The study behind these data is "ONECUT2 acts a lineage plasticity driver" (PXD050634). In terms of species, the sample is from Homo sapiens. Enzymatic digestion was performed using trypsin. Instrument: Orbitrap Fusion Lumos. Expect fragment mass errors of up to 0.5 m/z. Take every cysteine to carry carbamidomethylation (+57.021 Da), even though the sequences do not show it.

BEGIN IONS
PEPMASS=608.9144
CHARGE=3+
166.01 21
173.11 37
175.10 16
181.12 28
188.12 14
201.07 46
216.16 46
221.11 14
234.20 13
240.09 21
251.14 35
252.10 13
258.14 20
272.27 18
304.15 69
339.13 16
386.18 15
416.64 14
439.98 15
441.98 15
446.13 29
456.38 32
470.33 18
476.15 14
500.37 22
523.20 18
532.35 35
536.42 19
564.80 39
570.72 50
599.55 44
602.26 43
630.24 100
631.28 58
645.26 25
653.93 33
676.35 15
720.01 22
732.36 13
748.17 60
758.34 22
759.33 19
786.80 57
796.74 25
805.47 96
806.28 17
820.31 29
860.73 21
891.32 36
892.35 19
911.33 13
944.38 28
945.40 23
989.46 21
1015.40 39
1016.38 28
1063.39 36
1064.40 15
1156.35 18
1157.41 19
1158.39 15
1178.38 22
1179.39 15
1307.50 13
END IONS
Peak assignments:
mz,ion
175.10,y1
188.12,a2
216.16,b2
304.15,y2
446.13,y8^2+
532.35,y10^2+
645.26,y12-H2O^2+
653.93,y12^2+
676.35,y5
720.01,y13^2+
748.17,y14^2+
805.47,y15^2+
820.31,y7
891.32,y8
892.35,y8 iso1
1063.39,y10
1064.40,y10 iso1
1178.38,y11
1179.39,y11 iso1
1307.50,y12
ID: SQNGMEN(deam)GDAGSEKDER
Certainty: 0.80
Alternative assignments: SQN(deam)GMENGDAGSEKDER 0.10
The peaks do not settle the modification site.